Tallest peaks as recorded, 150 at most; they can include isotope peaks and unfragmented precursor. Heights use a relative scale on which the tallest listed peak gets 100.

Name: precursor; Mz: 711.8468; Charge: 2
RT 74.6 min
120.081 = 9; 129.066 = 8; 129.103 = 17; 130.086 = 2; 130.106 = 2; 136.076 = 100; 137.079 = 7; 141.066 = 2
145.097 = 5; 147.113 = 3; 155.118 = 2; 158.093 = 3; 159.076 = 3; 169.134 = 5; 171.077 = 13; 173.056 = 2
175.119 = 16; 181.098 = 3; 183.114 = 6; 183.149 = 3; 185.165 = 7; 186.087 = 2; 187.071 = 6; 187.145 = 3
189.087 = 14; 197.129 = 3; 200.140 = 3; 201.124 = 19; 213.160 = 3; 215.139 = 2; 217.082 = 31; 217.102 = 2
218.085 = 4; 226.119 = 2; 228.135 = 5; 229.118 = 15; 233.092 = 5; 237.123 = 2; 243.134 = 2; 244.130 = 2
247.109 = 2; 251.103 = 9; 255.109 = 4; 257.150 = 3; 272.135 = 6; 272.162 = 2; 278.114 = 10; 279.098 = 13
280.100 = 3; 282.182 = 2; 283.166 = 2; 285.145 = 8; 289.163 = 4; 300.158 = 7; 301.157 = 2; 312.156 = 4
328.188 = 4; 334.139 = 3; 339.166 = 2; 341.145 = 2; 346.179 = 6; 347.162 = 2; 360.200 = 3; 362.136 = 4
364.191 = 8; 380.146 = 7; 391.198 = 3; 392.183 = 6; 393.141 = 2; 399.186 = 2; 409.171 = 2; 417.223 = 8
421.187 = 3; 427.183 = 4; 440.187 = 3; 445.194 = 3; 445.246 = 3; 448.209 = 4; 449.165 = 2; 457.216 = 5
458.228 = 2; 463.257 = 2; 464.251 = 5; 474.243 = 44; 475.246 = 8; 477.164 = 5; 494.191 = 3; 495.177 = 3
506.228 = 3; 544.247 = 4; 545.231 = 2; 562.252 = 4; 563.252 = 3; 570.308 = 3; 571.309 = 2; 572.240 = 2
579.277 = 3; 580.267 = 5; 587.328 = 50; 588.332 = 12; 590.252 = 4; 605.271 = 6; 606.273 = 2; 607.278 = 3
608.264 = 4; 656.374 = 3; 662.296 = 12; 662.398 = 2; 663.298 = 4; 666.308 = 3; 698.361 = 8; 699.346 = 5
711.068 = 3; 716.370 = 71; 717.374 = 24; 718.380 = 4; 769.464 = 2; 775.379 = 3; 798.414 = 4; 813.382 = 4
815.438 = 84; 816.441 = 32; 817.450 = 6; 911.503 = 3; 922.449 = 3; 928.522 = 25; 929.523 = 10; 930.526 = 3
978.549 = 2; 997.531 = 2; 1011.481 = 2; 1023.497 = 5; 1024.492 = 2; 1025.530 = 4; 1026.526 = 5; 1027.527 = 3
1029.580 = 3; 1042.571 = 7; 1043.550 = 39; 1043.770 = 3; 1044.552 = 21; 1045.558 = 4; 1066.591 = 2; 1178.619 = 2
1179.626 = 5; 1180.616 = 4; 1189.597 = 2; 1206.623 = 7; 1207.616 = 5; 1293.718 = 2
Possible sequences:
#1 TDYN[Deamidated]LVELGGANR 99%
Modified residues: deamidation on N4
Elemental formula: C60H95N17O23
Theoretical neutral mass: 1421.6787 Da
Error: +0.3 ppm
Cleavages seen: 11 of 12
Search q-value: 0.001
Observed mass: 1421.679 Da
Residues whose order the peaks leave open: T1-D2
Interpreted peaks: y1 175.119, y2 289.163, y3 360.200, y4 417.223, y5 474.243, y6 587.328, y7 716.370, y8 815.438, y9 928.522, y10 1043.550, y11 1206.623, b2 217.082, b3 380.146, b4 495.177, b5 608.264, y1-NH3 158.093, y2-NH3 272.135, y5-NH3 457.216, y7-H2O 698.361, y7-NH3 699.346, y8-NH3 798.414, y9-NH3 911.503, y10-NH3 1026.526, y11-NH3 1189.597, b3-H2O 362.136, b4-H2O 477.164, b5-H2O 590.252, a2 189.087, a5 580.267, int. GA 129.066, int. LV-CO 185.165, int. AN 186.087, int. N[Deamidated]L-CO 201.124, int. LV 213.160, int. EL-CO 215.139, int. LGG 228.135, int. N[Deamidated]L 229.118, int. EL 243.134, int. DY-CO 251.103, int. DY 279.098, int. ELG 300.158, int. N[Deamidated]LV 328.188, int. YN[Deamidated]L 392.183, Y immonium 136.076, Y immonium 13C 137.079, b2 13C 218.085, int. DY 13C 280.100, y5 13C 475.246, y6 13C 588.332, y7 13C 717.374, y7 13C2 718.380, y8 13C 816.441, y8 13C2 817.450, y9 13C 929.523, y9 13C2 930.526, y10-NH3 13C 1027.527, y10 13C 1044.552, y10 13C2 1045.558, y11 13C 1207.616

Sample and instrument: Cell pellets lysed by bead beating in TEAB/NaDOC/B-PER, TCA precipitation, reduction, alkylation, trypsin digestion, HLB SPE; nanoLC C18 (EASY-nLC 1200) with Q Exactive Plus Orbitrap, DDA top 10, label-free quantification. The peptides result from digestion with trypsin. Precursors were fragmented using HCD.